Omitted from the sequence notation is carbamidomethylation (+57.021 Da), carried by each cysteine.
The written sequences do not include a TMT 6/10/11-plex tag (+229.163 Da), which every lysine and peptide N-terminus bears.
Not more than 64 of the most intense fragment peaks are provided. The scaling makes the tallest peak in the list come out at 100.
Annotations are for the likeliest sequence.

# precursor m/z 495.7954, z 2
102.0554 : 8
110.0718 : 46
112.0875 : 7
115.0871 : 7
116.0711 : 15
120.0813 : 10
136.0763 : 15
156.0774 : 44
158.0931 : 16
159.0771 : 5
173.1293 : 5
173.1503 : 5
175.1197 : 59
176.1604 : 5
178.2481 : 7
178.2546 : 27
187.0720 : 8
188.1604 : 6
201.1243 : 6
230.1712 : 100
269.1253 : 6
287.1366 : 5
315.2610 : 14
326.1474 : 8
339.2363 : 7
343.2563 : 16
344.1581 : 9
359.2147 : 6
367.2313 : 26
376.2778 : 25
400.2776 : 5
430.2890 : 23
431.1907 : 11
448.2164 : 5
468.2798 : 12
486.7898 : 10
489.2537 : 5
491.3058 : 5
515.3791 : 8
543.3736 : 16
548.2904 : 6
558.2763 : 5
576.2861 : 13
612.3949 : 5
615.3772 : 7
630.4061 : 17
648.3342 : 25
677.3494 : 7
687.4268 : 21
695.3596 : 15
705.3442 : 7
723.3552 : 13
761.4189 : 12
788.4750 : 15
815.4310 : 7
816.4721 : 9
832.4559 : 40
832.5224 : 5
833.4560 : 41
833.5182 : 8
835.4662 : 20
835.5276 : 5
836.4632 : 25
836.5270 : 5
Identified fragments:
175.1197 y1
448.2164 y4
648.3342 y6
343.2563 b1
430.2890 b2
543.3736 b3
630.4061 b4
687.4268 b5
816.4721 b6
158.0931 y1-NH3
287.1366 y2-NH3
344.1581 y3-NH3
431.1907 y4-NH3
612.3949 b4-H2O
315.2610 a1
515.3791 a3
788.4750 a6
486.7898 precursor-H2O²⁺
102.0554 immonium E
112.0875 immonium R-NH3
230.1712 cleaved tag
Interpretation: ISLSGER [0.99]
Chemical formula: C39[13C]4H76N11[15N]O14; Protein match: NAD-dependent epimerase/dehydratase (Dhaf_4183, B8FTU9); Species: Desulfitobacterium hafniense

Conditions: Species of origin: Desulfitobacterium hafniense DCB-2. Sample details: strain: DCB-2; material: cells; extract: OFF-Gel peptide fraction; fraction: 05. Peptides were produced with trypsin as the protease. The instrument was Orbitrap Fusion Lumos, and the fragmentation method was HCD.